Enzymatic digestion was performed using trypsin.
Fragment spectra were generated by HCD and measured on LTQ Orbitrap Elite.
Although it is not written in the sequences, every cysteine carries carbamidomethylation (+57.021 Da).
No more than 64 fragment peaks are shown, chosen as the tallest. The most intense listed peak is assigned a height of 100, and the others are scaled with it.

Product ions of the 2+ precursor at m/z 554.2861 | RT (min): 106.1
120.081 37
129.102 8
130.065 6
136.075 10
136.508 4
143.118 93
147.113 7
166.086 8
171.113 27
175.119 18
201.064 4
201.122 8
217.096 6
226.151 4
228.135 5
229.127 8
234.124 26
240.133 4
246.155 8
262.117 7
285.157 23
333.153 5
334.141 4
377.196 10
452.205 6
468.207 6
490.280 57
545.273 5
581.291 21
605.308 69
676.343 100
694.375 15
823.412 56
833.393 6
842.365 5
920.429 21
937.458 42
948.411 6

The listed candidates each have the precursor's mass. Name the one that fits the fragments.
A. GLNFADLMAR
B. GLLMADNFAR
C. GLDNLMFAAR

The answer is A. Matched b and y ions stand at 10 for A, 4 for B and 4 for C.

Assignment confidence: 99%
Peak identities: 676.343 -> y6 | 143.118 -> a2 | 605.308 -> y5 | 490.280 -> y4 | 823.412 -> y7 | 937.458 -> y8 | 120.081 -> imm F | 171.113 -> b2 | 234.124 -> internal-NF-CO | 285.157 -> b3 | 920.429 -> y8-NH3 | 175.119 -> y1 | 377.196 -> y3 | 246.155 -> y2 | 229.127 -> y2-NH3 | 262.117 -> internal-NF | 228.135 -> internal-LN | 333.153 -> internal-NFA | 334.141 -> internal-FAD